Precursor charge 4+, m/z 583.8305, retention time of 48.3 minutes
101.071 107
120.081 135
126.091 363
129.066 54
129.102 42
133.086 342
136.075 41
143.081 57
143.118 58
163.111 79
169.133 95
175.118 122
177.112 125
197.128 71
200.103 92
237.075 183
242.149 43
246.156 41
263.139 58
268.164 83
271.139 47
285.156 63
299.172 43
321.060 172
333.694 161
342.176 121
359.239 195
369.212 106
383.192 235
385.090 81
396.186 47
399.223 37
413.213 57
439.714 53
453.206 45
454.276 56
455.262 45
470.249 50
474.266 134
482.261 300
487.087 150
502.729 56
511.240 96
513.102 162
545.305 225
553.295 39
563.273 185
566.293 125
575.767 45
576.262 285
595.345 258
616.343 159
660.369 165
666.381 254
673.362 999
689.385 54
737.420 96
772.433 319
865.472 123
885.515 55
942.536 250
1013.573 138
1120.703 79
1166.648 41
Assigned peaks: y1 +R at 175.118; y2 +A at 246.156; y3 +L at 359.239; y4 +D at 474.266; y5 +A at 545.305; y6 +A at 616.343; y7 +G at 673.362; y8 +V at 772.433; y9 +L at 885.515; y10 +G at 942.536; y11 +A at 1013.573; b2 +PV at 197.128; b3 +A at 268.164; b4 +D at 383.192; b5 +V at 482.261; b6 +I at 595.345; b7 +A at 666.381; b8 +A at 737.420; b9 +Q at 865.472; b13++ at 660.369; y12-NH3 at 1166.648; a2 at 169.133; internal AG at 129.066; internal AA at 143.081; internal AQ at 200.103; internal QL at 242.149; internal AAQ at 271.139; internal NK[Acetyl] at 285.156; internal QLG at 299.172; internal GNK[Acetyl] at 342.176; internal ADVI at 399.223; internal QLGN at 413.213; internal LGNK[Acetyl] at 455.262; Q immonium at 101.071; K(ac)-NH3 immonium at 126.091; K(ac) immonium at 143.118
Peptide: PVADVIAAQLGNK[Acetyl]AGLVGAADLAR - 0.99
Formula: C102H174N30O32 | Calculated mass: 2331.2910 Da | Mass error: +0.8 ppm

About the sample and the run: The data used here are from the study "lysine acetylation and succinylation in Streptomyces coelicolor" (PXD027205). Sample organism: Streptomyces coelicolor. Experimental condition: strain: M145; material: mycelium cells; medium: TSB with 50 mM glucose; time: log phase, 2 days. Protein digestion was performed with trypsin. Setup: Q Exactive HF-X, HCD.